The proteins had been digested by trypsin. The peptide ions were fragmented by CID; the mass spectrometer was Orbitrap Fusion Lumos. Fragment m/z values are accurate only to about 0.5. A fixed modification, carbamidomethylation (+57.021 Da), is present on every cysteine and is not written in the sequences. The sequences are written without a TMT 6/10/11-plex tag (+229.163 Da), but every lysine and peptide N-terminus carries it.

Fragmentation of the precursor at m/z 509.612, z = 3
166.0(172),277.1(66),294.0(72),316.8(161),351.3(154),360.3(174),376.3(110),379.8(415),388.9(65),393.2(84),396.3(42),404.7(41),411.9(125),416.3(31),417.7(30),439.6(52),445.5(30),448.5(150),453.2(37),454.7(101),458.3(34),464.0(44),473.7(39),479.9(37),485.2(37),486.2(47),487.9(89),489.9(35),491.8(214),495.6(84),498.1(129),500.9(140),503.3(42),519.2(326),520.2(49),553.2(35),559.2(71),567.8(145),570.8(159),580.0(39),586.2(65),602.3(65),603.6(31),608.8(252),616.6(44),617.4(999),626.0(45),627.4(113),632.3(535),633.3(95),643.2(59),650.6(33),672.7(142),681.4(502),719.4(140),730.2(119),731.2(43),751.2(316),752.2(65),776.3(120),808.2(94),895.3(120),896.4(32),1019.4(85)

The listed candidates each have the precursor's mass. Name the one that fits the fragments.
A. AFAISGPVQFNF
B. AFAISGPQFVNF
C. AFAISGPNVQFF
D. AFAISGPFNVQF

The peptide is AFAISGPFNVQF (D).

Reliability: firm, 99%
Peak annotations:
166.0	y1
277.1	y2-NH3
294.0	y2
316.8	b4++
360.3	b5++
379.8	b6-H2O++
388.9	b6++
393.2	y3
519.2	b3
520.2	b3 isotope
567.8	b9++
617.4	b10++
632.3	b4
633.3	b4 isotope
681.4	b11++
719.4	b5
751.2	y6
752.2	y6 isotope
776.3	b6
808.2	y7
895.3	y8
896.4	y8 isotope